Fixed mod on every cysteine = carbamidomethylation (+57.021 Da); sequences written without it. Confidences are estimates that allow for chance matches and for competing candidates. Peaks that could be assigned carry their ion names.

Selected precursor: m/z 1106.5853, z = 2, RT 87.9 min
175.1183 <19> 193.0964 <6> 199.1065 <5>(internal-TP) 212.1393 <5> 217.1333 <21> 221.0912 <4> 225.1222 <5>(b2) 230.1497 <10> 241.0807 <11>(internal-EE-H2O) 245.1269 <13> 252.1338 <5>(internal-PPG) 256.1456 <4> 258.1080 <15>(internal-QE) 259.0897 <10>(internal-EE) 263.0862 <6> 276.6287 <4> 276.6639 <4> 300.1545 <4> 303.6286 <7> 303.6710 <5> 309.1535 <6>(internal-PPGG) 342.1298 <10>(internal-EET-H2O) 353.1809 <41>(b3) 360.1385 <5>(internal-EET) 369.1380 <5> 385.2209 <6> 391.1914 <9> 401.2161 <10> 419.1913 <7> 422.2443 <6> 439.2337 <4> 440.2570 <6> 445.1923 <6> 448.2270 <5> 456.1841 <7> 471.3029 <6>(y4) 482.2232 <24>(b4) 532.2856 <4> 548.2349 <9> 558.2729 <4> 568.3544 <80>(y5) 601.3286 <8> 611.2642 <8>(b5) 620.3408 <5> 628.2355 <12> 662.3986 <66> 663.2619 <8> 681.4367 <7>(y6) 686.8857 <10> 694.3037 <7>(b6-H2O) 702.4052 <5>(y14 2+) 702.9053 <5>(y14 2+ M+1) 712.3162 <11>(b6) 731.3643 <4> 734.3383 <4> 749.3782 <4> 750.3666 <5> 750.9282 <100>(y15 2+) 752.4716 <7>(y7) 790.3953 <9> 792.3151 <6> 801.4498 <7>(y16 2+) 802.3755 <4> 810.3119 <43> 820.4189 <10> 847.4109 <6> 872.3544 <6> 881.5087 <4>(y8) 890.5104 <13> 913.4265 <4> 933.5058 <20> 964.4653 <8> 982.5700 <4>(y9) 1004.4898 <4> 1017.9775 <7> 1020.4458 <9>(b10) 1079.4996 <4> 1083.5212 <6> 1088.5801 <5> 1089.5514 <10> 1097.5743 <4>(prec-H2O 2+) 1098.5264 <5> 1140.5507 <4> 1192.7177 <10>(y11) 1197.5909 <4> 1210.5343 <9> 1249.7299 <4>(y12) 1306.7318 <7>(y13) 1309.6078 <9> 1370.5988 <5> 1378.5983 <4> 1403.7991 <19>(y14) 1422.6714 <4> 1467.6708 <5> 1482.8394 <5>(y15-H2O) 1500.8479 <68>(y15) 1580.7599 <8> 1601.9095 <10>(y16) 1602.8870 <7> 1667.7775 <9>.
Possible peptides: {"(pyro)-QLQEETPPGGPLTEALPPARK": 0.99}
Elemental formula: C98H158N26O32; Precursor mass error: +1.1 ppm; Share of listed intensity explained: 48%; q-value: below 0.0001; Protein: NADH dehydrogenase [ubiquinone] 1 beta subcomplex subunit 9 (NDUFB9, Q9Y6M9); Protein's organism: Homo sapiens; Observed mass: 2211.156 Da
Another precursor seems to contribute: FFDHSGTLVMDAYEPEISR [z=2] - 175.1183 (y1) | 601.3286 (y5) | 964.4653 (y8) | 1079.4996 (y9) | 1210.5343 (y10) | 1309.6078 (y11) | 1580.7599 (y14)

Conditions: The study covers Caenorhabditis elegans and Homo sapiens. The sample was digested using trypsin. Note that the data were acquired on Q Exactive HF with HCD fragmentation.